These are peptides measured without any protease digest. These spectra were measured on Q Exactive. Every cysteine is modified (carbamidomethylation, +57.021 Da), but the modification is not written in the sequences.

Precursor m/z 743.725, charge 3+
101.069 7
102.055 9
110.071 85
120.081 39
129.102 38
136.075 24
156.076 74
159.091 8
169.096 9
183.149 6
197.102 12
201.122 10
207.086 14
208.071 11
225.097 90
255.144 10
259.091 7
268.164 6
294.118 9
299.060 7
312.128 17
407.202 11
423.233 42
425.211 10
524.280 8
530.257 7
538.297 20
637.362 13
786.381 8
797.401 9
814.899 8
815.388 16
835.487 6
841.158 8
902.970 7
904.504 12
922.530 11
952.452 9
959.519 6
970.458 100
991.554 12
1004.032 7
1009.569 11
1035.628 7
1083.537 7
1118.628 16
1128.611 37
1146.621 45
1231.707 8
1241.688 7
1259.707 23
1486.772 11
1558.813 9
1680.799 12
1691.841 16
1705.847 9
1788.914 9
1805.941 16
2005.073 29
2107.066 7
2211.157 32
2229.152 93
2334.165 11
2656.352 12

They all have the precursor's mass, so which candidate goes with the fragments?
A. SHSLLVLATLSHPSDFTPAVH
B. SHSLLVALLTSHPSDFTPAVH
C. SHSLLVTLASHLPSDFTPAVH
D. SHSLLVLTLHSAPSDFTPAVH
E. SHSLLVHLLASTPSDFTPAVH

Chosen: C (SHSLLVTLASHLPSDFTPAVH). The matched b and y ions number 18 for A, 17 for B, 20 for C, 16 for D and 16 for E.

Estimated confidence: 99%
Marked peaks: y_1 +H (156.076); y_2 +V (255.144); y_4 +PA (423.233); y_5 +T (524.280); y_7 +DF (786.381); y_9 +PS (970.458); y_10 +L (1083.537); y_17^2 (902.970); y_18^2 +L (959.519); y_19 +S (2005.073); b_2 +SH (225.097); b_3 +S (312.128); b_4 +L (425.211); b_5 +L (538.297); b_6 +V (637.362); b_9 +TLA (922.530); b_10 +S (1009.569); b_11 +H (1146.621); b_12 +L (1259.707); b_15 +PSD (1558.813); y_9-18 (952.452); b_2-18 (207.086); b_3-18 (294.118); b_4-18 (407.202); b_10-18 (991.554); b_11-18 (1128.611); b_12-18 (1241.688); b_17-18 (1788.914); a_2 (197.102); a_11 (1118.628); a_12 (1231.707); precursor (2229.152); internal PA (169.096); internal SL (201.122); internal PAV (268.164); imm H (110.071); imm F (120.081)